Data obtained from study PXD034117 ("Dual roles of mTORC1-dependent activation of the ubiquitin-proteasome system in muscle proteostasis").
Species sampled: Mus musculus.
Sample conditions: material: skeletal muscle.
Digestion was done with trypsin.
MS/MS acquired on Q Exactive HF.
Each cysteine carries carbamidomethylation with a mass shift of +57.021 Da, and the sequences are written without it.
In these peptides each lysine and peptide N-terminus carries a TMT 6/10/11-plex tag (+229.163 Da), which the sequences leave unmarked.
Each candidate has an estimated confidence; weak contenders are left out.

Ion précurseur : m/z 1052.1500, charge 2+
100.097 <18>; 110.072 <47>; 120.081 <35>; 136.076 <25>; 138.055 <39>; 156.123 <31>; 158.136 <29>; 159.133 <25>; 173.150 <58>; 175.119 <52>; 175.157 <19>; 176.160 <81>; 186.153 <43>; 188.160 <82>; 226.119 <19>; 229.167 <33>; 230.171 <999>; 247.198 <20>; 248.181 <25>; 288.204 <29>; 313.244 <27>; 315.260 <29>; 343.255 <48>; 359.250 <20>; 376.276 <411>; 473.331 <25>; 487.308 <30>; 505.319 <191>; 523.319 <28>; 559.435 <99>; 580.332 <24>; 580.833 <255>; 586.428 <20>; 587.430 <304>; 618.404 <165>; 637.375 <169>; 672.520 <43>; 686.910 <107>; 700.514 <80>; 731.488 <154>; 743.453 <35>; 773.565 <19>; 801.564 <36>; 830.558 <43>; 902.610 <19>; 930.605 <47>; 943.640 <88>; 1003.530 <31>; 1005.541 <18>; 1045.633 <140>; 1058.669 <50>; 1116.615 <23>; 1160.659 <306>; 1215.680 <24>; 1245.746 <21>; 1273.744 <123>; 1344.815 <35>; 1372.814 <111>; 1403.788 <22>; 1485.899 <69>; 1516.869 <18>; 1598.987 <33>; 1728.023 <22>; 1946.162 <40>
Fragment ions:
m/z 376.276: y1
m/z 505.319: y2
m/z 618.404: y3
m/z 731.488: y4
m/z 830.558: y5
m/z 943.640: y6
m/z 1058.669: y7
m/z 1403.788: y10
m/z 1516.869: y11
m/z 587.430: b1
m/z 700.514: b2
m/z 801.564: b3
m/z 930.605: b4
m/z 1045.633: b5
m/z 1160.659: b6
m/z 580.833: b6^2
m/z 1273.744: b7
m/z 637.375: b7^2
m/z 1372.814: b8
m/z 686.910: b8^2
m/z 1485.899: b9
m/z 743.453: b9^2
m/z 1598.987: b10
m/z 1728.023: b11
m/z 359.250: y1-NH3
m/z 487.308: y2-H2O
m/z 559.435: a1
m/z 672.520: a2
m/z 773.565: a3
m/z 902.610: a4
m/z 1245.746: a7
m/z 1344.815: a8
m/z 230.171: intact tag
Candidates, best first:
1. KLTEDDLVLLEK - confident, 99%
PTMs: only the fixed ones; Formula: C87[13C]12H170N17[15N]3O28; Precursor mass error: +2.3 ppm; Intensity explained: 80%; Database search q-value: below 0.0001; Protein's organism: Mus musculus; Neutral mass: 2102.285 Da